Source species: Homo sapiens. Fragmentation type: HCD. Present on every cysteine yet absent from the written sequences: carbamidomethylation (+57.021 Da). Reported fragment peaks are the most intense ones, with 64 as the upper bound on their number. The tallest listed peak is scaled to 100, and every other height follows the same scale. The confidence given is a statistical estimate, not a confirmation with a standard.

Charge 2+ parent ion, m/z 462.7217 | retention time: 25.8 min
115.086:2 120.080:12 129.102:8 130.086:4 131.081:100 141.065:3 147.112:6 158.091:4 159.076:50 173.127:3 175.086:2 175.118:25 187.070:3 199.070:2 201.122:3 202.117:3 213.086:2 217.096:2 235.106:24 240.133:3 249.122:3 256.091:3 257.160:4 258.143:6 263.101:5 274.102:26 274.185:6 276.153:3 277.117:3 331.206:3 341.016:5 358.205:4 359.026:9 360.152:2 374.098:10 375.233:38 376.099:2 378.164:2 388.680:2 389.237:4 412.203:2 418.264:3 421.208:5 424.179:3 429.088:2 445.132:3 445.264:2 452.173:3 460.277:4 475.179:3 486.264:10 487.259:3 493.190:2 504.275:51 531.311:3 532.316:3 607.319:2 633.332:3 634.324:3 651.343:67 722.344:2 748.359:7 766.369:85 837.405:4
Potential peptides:
1. SADFEVEK - 90%
Mods: none | Elemental formula: C40H61N9O16 | Mass error: +5.6 ppm | Explained intensity: 72% | Backbone bonds with an ion: 6 of 7
Annotation: 147.112 [y1], 276.153 [y2], 504.275 [y4], 651.343 [y5], 766.369 [y6], 837.405 [y7], 159.076 [b2], 274.102 [b3], 129.102 [y1-H2O], 130.086 [y1-NH3], 258.143 [y2-H2O], 486.264 [y4-H2O], 633.332 [y5-H2O], 748.359 [y6-H2O], 141.065 [b2-H2O], 256.091 [b3-H2O], 131.081 [a2], 187.070 [internal-AD], 235.106 [internal-DF-CO], 249.122 [internal-FE-CO], 263.101 [internal-DF], 277.117 [internal-FE], 120.080 [imm F]